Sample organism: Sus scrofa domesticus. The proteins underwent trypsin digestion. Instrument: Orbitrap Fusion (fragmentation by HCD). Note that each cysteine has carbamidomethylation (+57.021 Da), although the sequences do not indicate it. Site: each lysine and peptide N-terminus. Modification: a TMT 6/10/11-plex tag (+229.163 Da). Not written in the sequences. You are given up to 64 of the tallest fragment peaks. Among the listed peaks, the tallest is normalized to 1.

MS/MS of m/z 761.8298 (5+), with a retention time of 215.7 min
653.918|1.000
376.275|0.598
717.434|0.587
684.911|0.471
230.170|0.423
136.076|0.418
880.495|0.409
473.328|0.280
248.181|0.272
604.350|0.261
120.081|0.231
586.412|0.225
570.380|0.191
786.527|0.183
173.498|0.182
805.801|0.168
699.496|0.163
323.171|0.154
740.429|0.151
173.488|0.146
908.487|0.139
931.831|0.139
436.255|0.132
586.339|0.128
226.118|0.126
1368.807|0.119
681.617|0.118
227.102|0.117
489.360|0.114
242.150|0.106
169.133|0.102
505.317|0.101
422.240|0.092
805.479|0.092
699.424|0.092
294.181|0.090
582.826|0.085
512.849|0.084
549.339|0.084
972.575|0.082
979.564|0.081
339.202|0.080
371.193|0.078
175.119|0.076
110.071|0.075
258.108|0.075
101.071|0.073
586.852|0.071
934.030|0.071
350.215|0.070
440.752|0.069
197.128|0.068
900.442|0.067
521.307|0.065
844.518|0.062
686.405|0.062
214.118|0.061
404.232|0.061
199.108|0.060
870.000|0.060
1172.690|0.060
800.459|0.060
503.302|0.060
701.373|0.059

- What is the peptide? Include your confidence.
  SSVTLYVNAPEPPQILQELQPVTVQSGKPAR
Estimated probability: 99%

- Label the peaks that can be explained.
  175.119 y1, 844.518 y6, 972.575 y7, 1172.690 y9, 586.852 y9++, 1368.807 y11, 684.911 y11++, 805.479 y13++, 870.000 y14++, 934.030 y15++, 805.801 y20+++, 404.232 b2, 503.302 b3, 604.350 b4, 717.434 b5, 880.495 b6, 979.564 b7, 740.429 y12-NH3++, 586.339 b4-H2O, 699.424 b5-H2O, 323.171 int PPQ, 339.202 int PQI, 371.193 int LQE, 436.255 int PPQI, 549.339 int PPQIL, 101.071 Imm-Q, 136.076 Imm-Y, 230.170 cleaved tag

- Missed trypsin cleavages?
  Missed cleavages: none.

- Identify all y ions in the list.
  y1, y6, y7, y9, y11, y13, y14, y15 and y20.

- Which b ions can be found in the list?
  b2, b3, b4, b5, b6 and b7.

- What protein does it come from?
  Titin (A0A8D0P1X1), residues 3177 to 3207 (other genes whose proteins hold it: 37).